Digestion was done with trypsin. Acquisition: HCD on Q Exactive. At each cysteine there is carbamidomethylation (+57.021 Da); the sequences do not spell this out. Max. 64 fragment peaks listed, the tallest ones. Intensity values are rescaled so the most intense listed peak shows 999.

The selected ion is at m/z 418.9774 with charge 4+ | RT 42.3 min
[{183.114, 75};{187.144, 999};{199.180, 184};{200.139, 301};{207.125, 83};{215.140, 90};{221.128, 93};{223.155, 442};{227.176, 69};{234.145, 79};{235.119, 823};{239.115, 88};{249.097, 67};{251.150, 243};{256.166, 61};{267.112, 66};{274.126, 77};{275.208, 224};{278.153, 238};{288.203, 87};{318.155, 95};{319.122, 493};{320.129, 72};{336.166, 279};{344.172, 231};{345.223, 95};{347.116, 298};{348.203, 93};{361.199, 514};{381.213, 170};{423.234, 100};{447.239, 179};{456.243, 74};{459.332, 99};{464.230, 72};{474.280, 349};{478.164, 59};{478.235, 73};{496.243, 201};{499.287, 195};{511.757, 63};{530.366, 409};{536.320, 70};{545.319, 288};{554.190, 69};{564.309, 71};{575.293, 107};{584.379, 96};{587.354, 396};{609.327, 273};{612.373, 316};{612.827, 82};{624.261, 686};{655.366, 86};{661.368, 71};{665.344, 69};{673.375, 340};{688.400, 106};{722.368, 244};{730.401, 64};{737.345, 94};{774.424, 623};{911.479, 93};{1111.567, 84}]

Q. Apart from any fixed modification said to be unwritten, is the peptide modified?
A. No modification to report.

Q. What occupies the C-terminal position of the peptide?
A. Arginine, symbol R.

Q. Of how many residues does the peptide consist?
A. A total of 14 residues.

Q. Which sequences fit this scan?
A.
1) TPHILAEHTQALWR, probability 99%

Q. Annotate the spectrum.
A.
mz,ion
318.155,b3-H2O
336.166,b3
344.172,y2-NH3
348.203,int PHI
361.199,y2
447.239,y7-H2O^2
456.243,y7^2
474.280,y3
511.757,y8-H2O^2
545.319,y4
612.827,y10^2
661.368,int PHILAE
673.375,y5
774.424,y6
911.479,y7
1111.567,y9
Probable co-eluting peptide: KIDAALIAAIKK (3+), giving y2 275.208, y4 459.332, b5 499.287, y5 530.366, b6 612.373